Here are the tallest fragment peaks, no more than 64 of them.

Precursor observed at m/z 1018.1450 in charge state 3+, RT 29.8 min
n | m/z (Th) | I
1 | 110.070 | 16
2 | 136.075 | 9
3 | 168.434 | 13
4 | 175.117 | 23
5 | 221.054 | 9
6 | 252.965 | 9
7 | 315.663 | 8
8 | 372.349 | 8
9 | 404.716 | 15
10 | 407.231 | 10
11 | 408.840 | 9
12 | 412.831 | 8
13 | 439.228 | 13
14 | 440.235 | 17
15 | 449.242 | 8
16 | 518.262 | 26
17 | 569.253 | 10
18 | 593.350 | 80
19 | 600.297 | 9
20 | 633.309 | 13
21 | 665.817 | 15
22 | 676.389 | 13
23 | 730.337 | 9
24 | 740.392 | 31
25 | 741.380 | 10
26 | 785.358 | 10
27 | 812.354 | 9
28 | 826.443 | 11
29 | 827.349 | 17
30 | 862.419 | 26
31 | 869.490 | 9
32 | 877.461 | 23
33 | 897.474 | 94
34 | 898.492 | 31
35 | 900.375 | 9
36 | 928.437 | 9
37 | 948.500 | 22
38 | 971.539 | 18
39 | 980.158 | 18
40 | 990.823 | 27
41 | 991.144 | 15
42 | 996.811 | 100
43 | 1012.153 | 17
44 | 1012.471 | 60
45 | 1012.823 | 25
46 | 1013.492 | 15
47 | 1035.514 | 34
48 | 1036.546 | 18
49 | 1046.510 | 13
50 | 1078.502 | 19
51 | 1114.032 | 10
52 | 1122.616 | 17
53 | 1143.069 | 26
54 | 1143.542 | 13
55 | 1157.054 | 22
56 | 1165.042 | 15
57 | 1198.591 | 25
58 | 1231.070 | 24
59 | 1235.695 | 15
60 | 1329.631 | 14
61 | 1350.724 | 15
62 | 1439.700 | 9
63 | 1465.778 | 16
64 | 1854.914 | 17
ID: DRAPLTATAPQLDDEEMYSAHM(ox)PAHLR
Probability: 90%
Other possibilities: none
Mods: oxidation on M22 | Formula: C129H202N38O44S2 | Calculated monoisotopic mass: 3051.4179 Da | Precursor error: -1.5 ppm | Explained intensity: 55% | Protein: Marginal zone B- and B1-cell-specific protein (MZB1, Q8WU39) | Protein's organism: Homo sapiens | Neutral mass: 3051.413 Da
Fragment matches:
m/z 110.070: immonium H
m/z 136.075: immonium Y
m/z 175.117: y1
m/z 404.716: b8-H2O++
m/z 407.231: y7-CH4SO++
m/z 439.228: y7++
m/z 440.235: b9-H2O++
m/z 449.242: b9++
m/z 518.262: y9++
m/z 593.350: y5
m/z 676.389: y6-CH4SO
m/z 740.392: y6
m/z 785.358: y13-H2O++
m/z 826.443: b8
m/z 862.419: b16++
m/z 869.490: a9
m/z 877.461: y7
m/z 897.474: b9
m/z 900.375: y15-H2O++
m/z 948.500: y8
m/z 1012.153: precursor-H2O+++
m/z 1012.471: precursor-NH3+++
m/z 1035.514: y9
m/z 1078.502: y18++
m/z 1122.616: b11
m/z 1157.054: b21++
m/z 1198.591: y10
m/z 1235.695: b12
m/z 1329.631: y11
m/z 1350.724: b13

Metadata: The sample originates from Homo sapiens. These are HCD spectra.